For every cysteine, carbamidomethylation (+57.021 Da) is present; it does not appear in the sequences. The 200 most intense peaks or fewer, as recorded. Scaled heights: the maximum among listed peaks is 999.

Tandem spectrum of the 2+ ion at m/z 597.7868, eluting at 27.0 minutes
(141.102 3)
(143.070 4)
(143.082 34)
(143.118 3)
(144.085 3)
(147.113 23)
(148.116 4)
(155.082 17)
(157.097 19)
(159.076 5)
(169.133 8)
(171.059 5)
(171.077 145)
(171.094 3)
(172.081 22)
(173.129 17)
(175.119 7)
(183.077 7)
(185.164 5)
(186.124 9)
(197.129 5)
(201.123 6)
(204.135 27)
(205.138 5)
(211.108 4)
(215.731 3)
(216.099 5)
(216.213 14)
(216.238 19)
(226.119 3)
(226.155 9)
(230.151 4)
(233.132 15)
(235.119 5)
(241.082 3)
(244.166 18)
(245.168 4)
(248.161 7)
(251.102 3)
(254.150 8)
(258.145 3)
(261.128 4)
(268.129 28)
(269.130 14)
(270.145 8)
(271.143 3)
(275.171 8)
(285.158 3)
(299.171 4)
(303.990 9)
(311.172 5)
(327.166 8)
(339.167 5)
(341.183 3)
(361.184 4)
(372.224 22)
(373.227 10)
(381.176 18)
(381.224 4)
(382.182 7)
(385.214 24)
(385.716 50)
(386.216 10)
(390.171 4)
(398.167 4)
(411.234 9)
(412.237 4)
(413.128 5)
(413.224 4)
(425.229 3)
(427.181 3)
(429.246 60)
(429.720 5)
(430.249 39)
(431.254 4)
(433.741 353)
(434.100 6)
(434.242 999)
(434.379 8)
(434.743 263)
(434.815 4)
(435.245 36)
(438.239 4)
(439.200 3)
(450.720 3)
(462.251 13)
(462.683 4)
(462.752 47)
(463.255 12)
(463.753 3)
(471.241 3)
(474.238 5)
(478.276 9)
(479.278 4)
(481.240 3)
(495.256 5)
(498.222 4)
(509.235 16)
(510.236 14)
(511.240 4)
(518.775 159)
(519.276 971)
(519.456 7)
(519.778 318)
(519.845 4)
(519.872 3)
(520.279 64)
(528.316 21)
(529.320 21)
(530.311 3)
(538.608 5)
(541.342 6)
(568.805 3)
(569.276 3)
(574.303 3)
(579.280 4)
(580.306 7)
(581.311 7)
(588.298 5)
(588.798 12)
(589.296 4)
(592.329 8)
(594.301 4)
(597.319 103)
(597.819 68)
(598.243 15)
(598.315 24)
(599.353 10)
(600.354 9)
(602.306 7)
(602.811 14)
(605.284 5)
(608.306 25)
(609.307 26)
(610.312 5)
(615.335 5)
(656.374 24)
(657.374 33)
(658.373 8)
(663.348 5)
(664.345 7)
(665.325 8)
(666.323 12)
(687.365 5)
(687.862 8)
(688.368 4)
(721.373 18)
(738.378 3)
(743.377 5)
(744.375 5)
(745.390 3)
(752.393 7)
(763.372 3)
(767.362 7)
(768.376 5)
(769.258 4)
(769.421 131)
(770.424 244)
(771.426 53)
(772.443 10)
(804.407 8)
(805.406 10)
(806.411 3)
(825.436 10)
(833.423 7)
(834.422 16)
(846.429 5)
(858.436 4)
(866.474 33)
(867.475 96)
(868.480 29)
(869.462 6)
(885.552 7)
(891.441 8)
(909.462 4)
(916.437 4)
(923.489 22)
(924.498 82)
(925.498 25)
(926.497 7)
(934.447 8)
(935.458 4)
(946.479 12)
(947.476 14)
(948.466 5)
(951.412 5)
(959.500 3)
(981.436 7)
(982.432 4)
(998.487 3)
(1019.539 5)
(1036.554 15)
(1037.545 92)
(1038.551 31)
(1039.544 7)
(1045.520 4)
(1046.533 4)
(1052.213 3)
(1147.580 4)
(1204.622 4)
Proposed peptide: M[Oxidation]IESITDNQK, 0.60 / something else, 0.40
Neutral mass: 1193.559 Da
Peak annotations: y1+ = 147.113; y2+ = 275.171; y5+ = 605.284; y7+ = 805.406; y8+ = 934.447; b2+ = 261.128; b3+ = 390.171; y2-NH3+ = 258.145; y8-H2O+ = 916.437; b2-CH4SO+ = 197.129; a2+ = 233.132; y1+ 13C = 148.116; y7+ 13C = 806.411; y8+ 13C = 935.458

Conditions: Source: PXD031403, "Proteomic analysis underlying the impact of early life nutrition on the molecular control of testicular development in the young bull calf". organism=Bos taurus. Sample conditions: material: testes parenchyma. The digest was prepared with trypsin. Instrument: Q Exactive; fragmentation: HCD.